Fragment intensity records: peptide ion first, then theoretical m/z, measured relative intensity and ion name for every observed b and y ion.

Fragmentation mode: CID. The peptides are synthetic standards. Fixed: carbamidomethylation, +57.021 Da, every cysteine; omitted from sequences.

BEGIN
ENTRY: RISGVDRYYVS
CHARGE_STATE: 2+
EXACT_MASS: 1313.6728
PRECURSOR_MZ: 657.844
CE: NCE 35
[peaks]
205.118/200 y2
270.192/200 b2
357.224/200 b3
392.725/2200 b7++
414.246/200 b4
474.257/600 b8++
513.314/700 b5
531.245/500 y4
555.788/6802 b9++
605.322/10000 b10++
628.341/7998 b6
687.346/6499 y5
784.442/200 b7
802.373/300 y6
901.441/100 y7
958.463/300 y8
1045.495/1100 y9
1110.569/300 b9
1158.579/1200 y10
END

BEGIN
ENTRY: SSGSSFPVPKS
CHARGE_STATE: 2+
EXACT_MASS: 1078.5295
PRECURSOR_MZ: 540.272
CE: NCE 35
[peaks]
175.071/300 b2
234.145/300 y2
319.125/200 b4
331.198/10000 y3
406.157/300 b5
424.729/100 y8++
430.266/400 y4
453.240/400 y9++
487.751/2400 b10++
496.756/600 y10++
527.319/2700 y5
553.225/800 b6
650.278/200 b7
674.387/900 y6
749.346/8198 b8
761.419/1100 y7
846.399/600 b9
848.451/400 y8
905.473/1300 y9
974.494/200 b10
END

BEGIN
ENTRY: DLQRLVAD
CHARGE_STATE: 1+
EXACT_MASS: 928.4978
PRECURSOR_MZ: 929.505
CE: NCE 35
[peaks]
357.177/100 b3
513.278/700 b4
573.336/200 y5
626.362/400 b5
701.394/200 y6
725.430/900 b6
796.468/4199 b7
814.478/10000 y7
END

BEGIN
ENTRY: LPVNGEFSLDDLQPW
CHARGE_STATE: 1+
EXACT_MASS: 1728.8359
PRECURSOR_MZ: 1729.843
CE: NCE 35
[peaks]
610.320/200 b6
757.388/200 b7
844.420/300 b8
957.504/400 b9
973.463/300 y8
1072.531/1400 b10
1120.531/300 y9
1187.558/2700 b11
1300.642/1700 b12
1306.595/100 y11
1428.701/10000 b13
1525.753/300 b14
END

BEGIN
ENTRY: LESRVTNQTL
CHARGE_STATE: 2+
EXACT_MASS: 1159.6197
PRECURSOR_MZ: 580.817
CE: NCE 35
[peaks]
233.150/1930 y2
243.134/1404 b2
361.208/702 y3
459.754/351 y8++
464.746/1578 b8++
475.251/1404 y4
486.267/1404 b4
515.270/10000 b9++
524.275/351 y9++
585.336/175 b5
675.367/351 y6
686.383/3157 b6
800.426/2106 b7
831.468/175 y7
918.500/2106 y8
928.485/4385 b8
1029.532/351 b9
END

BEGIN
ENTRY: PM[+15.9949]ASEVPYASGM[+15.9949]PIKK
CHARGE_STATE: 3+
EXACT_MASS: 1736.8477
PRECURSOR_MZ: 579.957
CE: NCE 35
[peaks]
245.095/1163 b2
275.208/233 y2
316.133/930 b3
388.720/1163 y7++
403.165/465 b4
424.239/1628 y8++
485.345/1163 y4
532.207/1395 b5
554.297/10000 y10++
603.831/1395 y11++
631.276/9302 b6
632.380/2791 y5
668.352/465 y12++
689.401/2094 y6
711.869/930 y13++
728.328/233 b7
747.387/7207 y14++
776.433/4651 y7
820.905/2094 y15++
847.471/4187 y8
891.392/1628 b8
962.429/698 b9
1010.534/1163 y9
1107.587/1163 y10
1253.518/233 b12
END